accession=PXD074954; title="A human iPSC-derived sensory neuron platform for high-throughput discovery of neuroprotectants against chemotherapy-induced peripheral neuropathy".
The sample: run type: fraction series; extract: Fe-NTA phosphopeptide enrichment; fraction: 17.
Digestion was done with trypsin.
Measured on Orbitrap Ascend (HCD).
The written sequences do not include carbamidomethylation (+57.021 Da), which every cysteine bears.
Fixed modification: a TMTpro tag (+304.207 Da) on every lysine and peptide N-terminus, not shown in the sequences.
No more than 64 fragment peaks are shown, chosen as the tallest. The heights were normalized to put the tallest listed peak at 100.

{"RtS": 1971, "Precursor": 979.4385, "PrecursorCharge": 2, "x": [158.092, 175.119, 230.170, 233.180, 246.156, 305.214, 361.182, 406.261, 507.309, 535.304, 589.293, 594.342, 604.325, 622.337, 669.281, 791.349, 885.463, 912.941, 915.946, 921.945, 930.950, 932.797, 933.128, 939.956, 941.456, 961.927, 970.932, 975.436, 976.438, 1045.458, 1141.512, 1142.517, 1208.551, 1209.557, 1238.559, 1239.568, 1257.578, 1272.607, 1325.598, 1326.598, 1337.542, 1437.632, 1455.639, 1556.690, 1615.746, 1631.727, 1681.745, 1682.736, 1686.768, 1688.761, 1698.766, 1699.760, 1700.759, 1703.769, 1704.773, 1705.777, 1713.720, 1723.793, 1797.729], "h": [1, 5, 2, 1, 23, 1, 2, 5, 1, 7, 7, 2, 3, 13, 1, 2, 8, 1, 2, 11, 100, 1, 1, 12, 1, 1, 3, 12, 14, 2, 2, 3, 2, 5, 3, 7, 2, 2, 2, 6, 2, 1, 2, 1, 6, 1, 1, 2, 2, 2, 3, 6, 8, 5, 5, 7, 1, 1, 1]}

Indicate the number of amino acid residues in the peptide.
15 residues.

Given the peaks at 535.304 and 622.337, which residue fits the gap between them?
Peak-to-peak difference 87.033; matches serine (S), residue mass 87.032.

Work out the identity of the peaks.
y1 at 175.12, y2 at 246.16, y3 at 361.18, y5 at 589.29, y7 at 791.35, y9 at 975.44, b1 at 406.26, b2 at 535.30, b3 at 622.34, y1-NH3 at 158.09, y11-H3PO4 at 1141.51, y12-H3PO4 at 1238.56, y13-H3PO4 at 1325.60, b3-H2O at 604.33, b6-H3PO4 at 885.46, a2 at 507.31, a3 at 594.34, p-NH3^2 at 970.93, cleaved tag at 305.21, y9 iso1 at 976.44, y11-H3PO4 iso1 at 1142.52

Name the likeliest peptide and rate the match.
TESPPS(+79.97)PSSDVEDAR
Probability: 99%

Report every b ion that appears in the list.
b1, b2 and b3.

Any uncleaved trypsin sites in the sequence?
There are none.

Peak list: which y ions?
y1, y2, y3, y5, y7 and y9.

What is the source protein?
Leucine zipper putative tumor suppressor 2 (LZTS2, Q9BRK4), residues 97 to 111.